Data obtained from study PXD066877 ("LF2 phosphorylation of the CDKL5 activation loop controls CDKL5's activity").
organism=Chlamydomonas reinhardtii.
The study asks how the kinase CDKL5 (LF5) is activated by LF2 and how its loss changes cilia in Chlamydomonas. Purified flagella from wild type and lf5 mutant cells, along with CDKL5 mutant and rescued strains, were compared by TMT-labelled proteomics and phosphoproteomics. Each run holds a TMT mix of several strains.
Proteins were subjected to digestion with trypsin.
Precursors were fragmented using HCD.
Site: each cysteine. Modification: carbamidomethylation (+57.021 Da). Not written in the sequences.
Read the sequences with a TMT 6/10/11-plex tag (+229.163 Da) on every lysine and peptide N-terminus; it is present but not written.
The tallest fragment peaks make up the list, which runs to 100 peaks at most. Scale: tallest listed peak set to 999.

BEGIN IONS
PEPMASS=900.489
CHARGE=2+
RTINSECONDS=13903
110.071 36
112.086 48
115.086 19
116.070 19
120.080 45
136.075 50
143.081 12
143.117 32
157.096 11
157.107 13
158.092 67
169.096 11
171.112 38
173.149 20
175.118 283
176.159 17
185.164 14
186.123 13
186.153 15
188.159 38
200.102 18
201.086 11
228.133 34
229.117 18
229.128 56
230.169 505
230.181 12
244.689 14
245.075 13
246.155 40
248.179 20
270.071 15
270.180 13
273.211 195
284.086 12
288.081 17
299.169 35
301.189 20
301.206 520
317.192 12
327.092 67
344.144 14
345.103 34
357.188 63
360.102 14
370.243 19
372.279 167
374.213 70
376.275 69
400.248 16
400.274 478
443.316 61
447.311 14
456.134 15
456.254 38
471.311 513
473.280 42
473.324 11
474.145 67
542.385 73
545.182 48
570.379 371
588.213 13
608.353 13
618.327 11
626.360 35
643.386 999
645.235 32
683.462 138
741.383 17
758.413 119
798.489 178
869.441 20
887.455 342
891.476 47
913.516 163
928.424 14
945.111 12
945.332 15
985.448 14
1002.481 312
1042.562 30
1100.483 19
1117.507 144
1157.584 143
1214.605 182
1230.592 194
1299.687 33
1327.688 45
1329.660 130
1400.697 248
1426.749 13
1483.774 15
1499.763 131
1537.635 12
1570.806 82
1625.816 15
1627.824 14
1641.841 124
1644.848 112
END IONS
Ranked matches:
1. AVAVLDDEDGIVGAAR: secure
Molecular formula: C74[13C]4H131N20[15N]O27 | Calculated mass: 1798.9628 Da | Matched intensity: 86% | Bonds covered: 15 of 15 | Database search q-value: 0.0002 | Measured neutral mass: 1798.963 Da | Residues whose order the peaks leave open: none
Fragment assignments:
imm R-17: 112.086
int(AA-28): 115.086
int(AA): 143.081
int(VA-28): 143.117
int(VG): 157.096
y1-18: 157.107
y1-17: 158.092
int(VA): 171.112
y1: 175.118
int(GAA): 200.102
int(VGA): 228.133
int(LD): 229.117
y2-17: 229.128
tag ion: 230.169
int(DE): 245.075
y2: 246.155
int(VAV): 270.180
a1: 273.211
int(VGAA): 299.169
b1: 301.206
y3: 317.192
int(LDD): 344.144
y4-17: 357.188
int(DDE): 360.102
a2: 372.279
y4: 374.213
b2: 400.274
a3: 443.316
y5-17: 456.254
b3: 471.311
y5: 473.280
a4: 542.385
b4: 570.379
y7-17: 626.360
y7: 643.386
b5: 683.462
y8-17: 741.383
y8: 758.413
b6: 798.489
y9-18: 869.441
y9: 887.455
precursor-18^2+: 891.476
b7: 913.516
y10-17: 985.448
y10: 1002.481
b8: 1042.562
y11-17: 1100.483
y11: 1117.507
b9: 1157.584
b10: 1214.605
y12: 1230.592
a11: 1299.687
b11: 1327.688
y13: 1329.660
y14: 1400.697
b12: 1426.749
b13: 1483.774
y15: 1499.763